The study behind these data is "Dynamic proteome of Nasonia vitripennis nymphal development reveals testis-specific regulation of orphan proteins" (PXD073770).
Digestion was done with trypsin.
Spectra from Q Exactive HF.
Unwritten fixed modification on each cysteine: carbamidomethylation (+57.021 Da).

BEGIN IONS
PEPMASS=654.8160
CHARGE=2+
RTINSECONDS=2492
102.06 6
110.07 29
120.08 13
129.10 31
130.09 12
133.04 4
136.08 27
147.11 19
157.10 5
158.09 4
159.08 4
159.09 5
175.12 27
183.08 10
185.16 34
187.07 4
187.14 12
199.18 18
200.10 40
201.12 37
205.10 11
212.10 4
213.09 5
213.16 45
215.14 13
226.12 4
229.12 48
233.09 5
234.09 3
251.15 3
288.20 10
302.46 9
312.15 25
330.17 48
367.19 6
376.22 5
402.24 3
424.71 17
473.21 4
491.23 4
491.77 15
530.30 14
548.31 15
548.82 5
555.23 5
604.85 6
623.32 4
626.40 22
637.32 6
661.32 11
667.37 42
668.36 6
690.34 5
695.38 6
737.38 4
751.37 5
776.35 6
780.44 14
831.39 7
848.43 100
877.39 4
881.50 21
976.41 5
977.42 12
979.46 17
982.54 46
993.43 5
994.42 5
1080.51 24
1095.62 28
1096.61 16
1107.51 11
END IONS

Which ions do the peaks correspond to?
| m/z | ion |
|---|---|
| 147.11 | y1 |
| 376.22 | y3 |
| 637.32 | y5 |
| 751.37 | y6 |
| 848.43 | y7 |
| 424.71 | y7++ |
| 979.46 | y8 |
| 1080.51 | y9 |
| 229.12 | b2 |
| 330.17 | b3 |
| 129.10 | y1-H2O |
| 130.09 | y1-NH3 |
| 831.39 | y7-NH3 |
| 312.15 | b3-H2O |
| 201.12 | a2 |
| 473.21 | int. PNFN |
| 102.06 | immonium E |
| 120.08 | immonium F |

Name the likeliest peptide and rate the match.
VETMPNFNTQK [0.99]
Likely interfering peptide: VLITTLHQNLR (2+, m/z 654.39): y1 175.12, b2 213.16, y2 288.20, y3 402.24, y6 780.44, y8 982.54, y9 1095.62